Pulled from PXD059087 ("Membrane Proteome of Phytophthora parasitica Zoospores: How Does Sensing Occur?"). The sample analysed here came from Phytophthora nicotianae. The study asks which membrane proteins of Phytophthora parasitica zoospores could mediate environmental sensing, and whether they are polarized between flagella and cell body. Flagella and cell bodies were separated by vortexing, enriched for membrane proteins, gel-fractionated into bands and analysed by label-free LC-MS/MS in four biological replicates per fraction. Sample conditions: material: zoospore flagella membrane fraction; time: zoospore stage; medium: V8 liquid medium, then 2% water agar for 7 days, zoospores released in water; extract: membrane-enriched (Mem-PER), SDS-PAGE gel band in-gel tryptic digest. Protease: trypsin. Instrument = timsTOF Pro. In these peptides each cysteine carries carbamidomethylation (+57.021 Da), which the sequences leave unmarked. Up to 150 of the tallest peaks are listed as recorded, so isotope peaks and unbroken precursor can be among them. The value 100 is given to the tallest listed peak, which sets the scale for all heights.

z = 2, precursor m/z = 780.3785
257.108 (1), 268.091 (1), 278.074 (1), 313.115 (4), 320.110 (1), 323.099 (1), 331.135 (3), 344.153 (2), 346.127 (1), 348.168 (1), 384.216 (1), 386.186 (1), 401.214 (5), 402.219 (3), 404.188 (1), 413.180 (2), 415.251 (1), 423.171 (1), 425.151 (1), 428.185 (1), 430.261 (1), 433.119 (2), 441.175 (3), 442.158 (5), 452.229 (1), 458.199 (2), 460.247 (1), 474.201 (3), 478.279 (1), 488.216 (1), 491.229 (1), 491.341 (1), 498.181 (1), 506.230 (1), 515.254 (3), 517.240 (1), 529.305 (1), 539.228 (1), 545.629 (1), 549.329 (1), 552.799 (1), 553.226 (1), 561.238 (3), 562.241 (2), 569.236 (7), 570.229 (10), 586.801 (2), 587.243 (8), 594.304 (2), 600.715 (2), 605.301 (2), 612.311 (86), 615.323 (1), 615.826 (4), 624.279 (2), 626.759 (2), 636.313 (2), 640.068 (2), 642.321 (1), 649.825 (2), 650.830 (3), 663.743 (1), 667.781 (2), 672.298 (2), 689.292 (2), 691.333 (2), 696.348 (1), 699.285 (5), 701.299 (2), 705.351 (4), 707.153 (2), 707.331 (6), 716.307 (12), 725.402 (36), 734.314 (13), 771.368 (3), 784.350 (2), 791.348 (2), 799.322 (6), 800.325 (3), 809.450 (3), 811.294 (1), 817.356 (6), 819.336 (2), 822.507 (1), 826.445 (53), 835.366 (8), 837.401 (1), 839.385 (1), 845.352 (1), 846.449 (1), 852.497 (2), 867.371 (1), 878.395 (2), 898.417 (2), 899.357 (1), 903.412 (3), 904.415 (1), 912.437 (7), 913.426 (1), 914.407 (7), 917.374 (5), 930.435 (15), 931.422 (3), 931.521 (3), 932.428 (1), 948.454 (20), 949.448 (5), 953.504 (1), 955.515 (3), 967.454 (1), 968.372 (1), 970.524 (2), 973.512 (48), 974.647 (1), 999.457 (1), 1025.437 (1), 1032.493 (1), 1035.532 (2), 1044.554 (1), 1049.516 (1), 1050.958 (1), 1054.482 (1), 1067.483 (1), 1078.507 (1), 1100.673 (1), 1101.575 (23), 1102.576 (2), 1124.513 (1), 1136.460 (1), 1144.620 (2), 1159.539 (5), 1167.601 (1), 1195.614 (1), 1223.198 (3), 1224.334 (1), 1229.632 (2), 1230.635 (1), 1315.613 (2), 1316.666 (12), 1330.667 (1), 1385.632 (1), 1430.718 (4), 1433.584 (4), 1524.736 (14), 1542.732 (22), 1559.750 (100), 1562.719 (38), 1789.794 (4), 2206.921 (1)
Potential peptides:
1. ENSQQFTLPNPER (prob. 99%)
Mods: none | Elemental formula: C66H102N20O24 | Calculated monoisotopic mass: 1558.7376 Da | Precursor error: +3.1 ppm | Matched intensity: 66% | Cleavages seen: 11 of 12 | Order not fixed by the main ion series: P11-E12
Interpreted peaks: 401.214 y3; 515.254 y4; 612.311 y5; 725.402 y6; 826.445 y7; 973.512 y8; 1101.575 y9; 1229.632 y10; 615.323 y10(2+); 1316.666 y11; 1430.718 y12; 587.243 b5; 734.314 b6; 835.366 b7; 948.454 b8; 1159.539 b10; 1385.632 b12; 594.304 y5-H2O; 955.515 y8-H2O; 649.825 y11-H2O(2+); 707.331 y12-NH3(2+); 313.115 b3-H2O; 441.175 b4-H2O; 442.158 b4-NH3; 569.236 b5-H2O; 570.229 b5-NH3; 716.307 b6-H2O; 817.356 b7-H2O; 930.435 b8-H2O; 931.422 b8-NH3; 771.368 parent-H2O(2+); 1559.750 parent; 458.199 internal-NSQQ; 491.229 internal-SQQF; 402.219 y3+i; 932.428 b8-NH3+i; 1102.576 y9+i; 1230.635 y10+i